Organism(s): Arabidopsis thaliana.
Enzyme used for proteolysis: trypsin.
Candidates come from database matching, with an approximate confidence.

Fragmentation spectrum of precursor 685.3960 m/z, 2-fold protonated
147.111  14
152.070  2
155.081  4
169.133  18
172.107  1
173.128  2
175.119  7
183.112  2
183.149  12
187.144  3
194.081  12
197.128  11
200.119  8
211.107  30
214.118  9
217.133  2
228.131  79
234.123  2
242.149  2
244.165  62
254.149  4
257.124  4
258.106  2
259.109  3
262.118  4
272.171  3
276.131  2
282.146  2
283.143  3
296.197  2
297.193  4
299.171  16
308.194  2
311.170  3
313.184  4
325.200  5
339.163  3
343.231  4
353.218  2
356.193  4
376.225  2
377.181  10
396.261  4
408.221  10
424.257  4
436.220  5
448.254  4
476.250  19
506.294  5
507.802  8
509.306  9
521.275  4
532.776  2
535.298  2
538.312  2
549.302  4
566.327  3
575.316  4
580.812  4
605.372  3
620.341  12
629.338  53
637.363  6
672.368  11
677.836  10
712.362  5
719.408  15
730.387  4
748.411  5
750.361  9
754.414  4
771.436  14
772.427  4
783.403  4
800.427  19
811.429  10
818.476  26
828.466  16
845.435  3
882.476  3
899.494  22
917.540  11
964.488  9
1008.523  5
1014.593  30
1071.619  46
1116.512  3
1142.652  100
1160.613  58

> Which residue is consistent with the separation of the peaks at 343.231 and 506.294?
Subtraction gives 163.063, which matches the residue mass of tyrosine (Y) (163.063).

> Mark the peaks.
- 147.111: y1 +K
- 244.165: y2 +P
- 343.231: y3 +V
- 506.294: y4 +Y
- 605.372: y5 +V
- 719.408: y6 +N
- 818.476: y7 +V
- 917.540: y8 +V
- 1014.593: y9 +P
- 507.802: y9 2+
- 1071.619: y10 +G
- 1142.652: y11 +A
- 228.131: b2 +VQ
- 299.171: b3 +A
- 356.193: b4 +G
- 211.107: b2-NH3
- 282.146: b3-NH3
- 339.163: b4-NH3
- 436.220: b5-NH3
- 155.081: GP internal
- 169.133: PV-CO internal
- 197.128: PV internal
- 214.118: VN internal
- 254.149: GPV internal
- 257.124: QAG internal
- 296.197: PVV internal
- 313.184: VVN internal
- 353.218: GPVV internal
- 377.181: NVY internal
- 476.250: VNVY internal
- 509.306: PVVNV internal
- 672.368: PVVNVY internal

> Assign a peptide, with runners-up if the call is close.
VQAGPVVNVYVPK
Probability correct: 99%
Next best: none in contention